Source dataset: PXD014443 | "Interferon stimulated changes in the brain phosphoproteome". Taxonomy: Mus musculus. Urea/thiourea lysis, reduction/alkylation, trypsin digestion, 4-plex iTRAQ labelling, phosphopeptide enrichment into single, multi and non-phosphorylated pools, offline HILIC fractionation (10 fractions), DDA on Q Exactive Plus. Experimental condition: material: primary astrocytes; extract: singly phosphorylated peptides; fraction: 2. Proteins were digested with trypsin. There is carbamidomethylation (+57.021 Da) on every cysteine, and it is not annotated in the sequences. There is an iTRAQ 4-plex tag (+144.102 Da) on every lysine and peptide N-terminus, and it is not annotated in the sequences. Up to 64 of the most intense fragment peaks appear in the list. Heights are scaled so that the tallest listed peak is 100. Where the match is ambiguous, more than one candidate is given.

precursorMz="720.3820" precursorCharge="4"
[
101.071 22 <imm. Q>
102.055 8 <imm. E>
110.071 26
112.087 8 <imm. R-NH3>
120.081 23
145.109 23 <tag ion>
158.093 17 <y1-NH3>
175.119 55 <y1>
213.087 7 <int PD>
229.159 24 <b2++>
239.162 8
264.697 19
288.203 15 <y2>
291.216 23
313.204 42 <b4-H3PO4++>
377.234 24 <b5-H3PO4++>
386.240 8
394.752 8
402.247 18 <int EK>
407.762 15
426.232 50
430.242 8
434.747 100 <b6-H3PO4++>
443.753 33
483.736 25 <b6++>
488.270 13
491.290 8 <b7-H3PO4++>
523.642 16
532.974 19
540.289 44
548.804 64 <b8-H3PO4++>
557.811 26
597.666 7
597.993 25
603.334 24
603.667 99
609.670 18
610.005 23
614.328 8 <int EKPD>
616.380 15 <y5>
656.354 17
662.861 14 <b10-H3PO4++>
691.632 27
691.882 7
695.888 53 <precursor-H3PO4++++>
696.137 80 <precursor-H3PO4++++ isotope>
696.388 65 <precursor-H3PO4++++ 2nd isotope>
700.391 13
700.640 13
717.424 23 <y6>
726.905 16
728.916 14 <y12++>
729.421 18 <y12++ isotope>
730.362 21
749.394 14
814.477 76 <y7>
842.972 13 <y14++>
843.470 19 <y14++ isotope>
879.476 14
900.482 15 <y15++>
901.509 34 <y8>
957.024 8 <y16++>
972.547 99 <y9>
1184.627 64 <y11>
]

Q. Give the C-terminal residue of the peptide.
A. Arginine [R].

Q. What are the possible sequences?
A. RRVS[+79.9663]QDLDVEKPDASPTSLQLR
Estimated probability: 99%
Not ruled out: none

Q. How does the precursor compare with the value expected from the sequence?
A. The calculated m/z equals 720.3811; accordingly, the error equals +1.2 ppm.

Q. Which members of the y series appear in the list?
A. y1, y2, y5, y6, y7, y8, y9, y11, y12, y14, y15 and y16.

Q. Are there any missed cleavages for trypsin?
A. Missed cleavage count: 2; located after R1 and R2.

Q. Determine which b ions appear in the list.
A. b2 and b6.